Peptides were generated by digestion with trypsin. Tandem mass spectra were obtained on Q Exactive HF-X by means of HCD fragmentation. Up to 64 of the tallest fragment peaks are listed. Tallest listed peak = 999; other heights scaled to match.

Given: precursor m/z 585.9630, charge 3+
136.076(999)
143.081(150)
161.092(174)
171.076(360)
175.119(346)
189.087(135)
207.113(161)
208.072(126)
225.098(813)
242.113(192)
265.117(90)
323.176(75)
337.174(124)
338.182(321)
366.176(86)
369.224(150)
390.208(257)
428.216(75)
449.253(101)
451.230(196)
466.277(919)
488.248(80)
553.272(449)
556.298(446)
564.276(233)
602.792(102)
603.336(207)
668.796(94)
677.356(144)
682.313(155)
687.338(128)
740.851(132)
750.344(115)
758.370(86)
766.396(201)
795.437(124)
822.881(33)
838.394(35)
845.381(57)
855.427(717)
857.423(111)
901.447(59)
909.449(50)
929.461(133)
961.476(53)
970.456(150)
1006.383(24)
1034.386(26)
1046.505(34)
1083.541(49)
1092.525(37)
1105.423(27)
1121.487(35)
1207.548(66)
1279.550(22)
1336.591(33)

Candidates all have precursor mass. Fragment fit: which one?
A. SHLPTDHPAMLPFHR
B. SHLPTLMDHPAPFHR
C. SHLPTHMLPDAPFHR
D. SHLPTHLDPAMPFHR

SHLPTHLDPAMPFHR, labeled D. b and y ions that find a matching peak: 5 for A, 5 for B, 7 for C and 14 for D.

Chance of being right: 0.99
Marked peaks:
  175.119 y1
  556.298 y4
  687.338 y5
  758.370 y6
  855.427 y7
  428.216 y7 2+
  970.456 y8
  1083.541 y9
  766.396 y13 2+
  225.098 b2
  338.182 b3
  337.174 b6 2+
  901.447 b8
  451.230 b8 2+
  838.394 y7-NH3
  366.176 int HLD
  449.253 int HLPT
  564.276 int PTHLD
Another precursor seems to contribute: STAYEDYYYHPPPR/3 at m/z 586.93, with b2 189.087, y3 369.224, y4 466.277, y5 603.336, y7 929.461, y8 1092.525, y9 1207.548, y10 1336.591